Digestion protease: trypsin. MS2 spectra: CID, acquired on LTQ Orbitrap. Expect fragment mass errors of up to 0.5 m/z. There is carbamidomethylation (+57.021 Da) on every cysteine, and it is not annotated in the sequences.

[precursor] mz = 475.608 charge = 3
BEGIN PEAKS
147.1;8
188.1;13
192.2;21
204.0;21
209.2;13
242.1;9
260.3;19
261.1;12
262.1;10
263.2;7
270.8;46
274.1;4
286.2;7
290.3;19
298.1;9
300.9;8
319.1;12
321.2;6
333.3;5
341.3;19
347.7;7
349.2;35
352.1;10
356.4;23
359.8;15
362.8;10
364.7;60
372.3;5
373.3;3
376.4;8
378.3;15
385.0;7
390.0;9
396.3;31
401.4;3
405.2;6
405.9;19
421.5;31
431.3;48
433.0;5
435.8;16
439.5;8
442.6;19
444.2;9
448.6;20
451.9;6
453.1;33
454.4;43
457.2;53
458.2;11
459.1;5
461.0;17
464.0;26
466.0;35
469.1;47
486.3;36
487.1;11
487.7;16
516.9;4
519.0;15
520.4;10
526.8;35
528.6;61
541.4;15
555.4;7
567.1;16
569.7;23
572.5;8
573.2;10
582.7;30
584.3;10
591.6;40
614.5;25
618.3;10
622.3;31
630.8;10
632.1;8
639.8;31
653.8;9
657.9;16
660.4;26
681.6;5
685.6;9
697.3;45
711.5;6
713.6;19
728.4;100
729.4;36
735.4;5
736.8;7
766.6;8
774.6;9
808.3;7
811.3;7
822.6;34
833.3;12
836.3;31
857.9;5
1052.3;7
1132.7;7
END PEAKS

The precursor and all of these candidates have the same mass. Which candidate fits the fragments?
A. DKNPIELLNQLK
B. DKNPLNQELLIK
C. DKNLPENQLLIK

C, which is DKNLPENQLLIK. The matched b and y ions number 11 for A, 12 for B and 16 for C.

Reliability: 99%
Annotation: 147.1: y1, 260.3: y2, 486.3: y4, 614.5: y5, 728.4: y6, 364.7: y6^2, 591.6: y10^2, 697.3: b6, 349.2: b6^2, 811.3: b7, 1052.3: b9, 526.8: b9^2, 639.8: b11^2, 242.1: y2-H2O, 711.5: y6-NH3, 729.4: y6 M+1